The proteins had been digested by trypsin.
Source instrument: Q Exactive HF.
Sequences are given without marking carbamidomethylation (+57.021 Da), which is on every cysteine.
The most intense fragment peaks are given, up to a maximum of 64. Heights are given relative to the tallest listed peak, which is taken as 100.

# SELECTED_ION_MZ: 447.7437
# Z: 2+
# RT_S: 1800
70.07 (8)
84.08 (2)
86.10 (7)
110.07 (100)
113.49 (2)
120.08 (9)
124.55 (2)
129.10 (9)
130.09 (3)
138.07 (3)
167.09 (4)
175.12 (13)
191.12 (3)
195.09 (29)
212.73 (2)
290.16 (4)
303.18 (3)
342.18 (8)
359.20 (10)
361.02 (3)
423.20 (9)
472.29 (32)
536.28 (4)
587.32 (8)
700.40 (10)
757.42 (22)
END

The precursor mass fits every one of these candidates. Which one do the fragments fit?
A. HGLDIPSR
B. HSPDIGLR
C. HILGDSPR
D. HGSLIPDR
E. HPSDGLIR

HGLDIPSR, candidate A. Match counts for b and y ions: 9 for A, 2 for B, 4 for C, 5 for D and 2 for E.

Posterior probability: 0.99
Peaks accounted for:
imm P	70.07
imm L/I	86.10
imm H	110.07
a2	167.09
y1	175.12
b2	195.09
b3-H2O	290.16
y3-NH3	342.18
y3	359.20
b4	423.20
y4	472.29
b5	536.28
y5	587.32
y6	700.40
y7	757.42